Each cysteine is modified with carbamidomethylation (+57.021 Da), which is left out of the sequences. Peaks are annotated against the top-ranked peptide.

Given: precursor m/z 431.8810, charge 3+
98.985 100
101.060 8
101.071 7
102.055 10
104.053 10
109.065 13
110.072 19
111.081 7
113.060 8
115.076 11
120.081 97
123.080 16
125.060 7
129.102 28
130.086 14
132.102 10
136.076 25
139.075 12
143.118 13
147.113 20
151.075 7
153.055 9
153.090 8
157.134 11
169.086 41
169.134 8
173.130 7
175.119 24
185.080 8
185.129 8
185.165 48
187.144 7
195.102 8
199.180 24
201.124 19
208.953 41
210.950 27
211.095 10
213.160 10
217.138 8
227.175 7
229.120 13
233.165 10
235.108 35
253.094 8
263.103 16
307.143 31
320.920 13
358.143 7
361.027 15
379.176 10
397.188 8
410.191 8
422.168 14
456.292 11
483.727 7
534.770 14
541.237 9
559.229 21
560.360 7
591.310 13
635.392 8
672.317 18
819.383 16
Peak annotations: y1 = 147.113, y2 = 307.143, y3 = 422.168, y4 = 559.229, y5 = 672.317, y6 = 819.383, y6 2+ = 410.191, y7 2+ = 483.727, y8 2+ = 541.237, b2 = 213.160, y1-H2O = 129.102, y1-NH3 = 130.086, a2 = 185.165, immonium H = 110.072, immonium F = 120.081
Shortlist:
  VLDFFLHDCK, probability 99%
PTMs: only the fixed ones; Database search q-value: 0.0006; Source protein: ornithine carbamoyltransferase (GL50803_0010311, E2RTT6); Position in protein: 316-325; Observed mass: 1292.621 Da; Cleavage: one end was not made by the enzyme; Order not fixed by the main ion series: V1-L2

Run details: The sample was sourced from Giardia lamblia ATCC 50803. Proteomic comparison of two UV-mutagenesis-derived, in vitro selected metronidazole-resistant Giardia intestinalis lines (M1, M2) and a spontaneous sensitive revertant (M1NR) with their parental line WB-C6, to find changes underlying metronidazole resistance. Four replicates per line were grown without metronidazole; M1 was also grown with 20 µM metronidazole. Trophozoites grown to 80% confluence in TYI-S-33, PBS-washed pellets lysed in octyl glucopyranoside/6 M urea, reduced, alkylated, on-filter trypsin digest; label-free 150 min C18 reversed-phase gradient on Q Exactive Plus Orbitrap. Experimental condition: material: trophozoite cells; medium: TYI-S-33; strain: WB-C6; genotype: parental, metronidazole sensitive. Proteins were digested with trypsin. Instrument: Q Exactive Plus (fragmentation by HCD).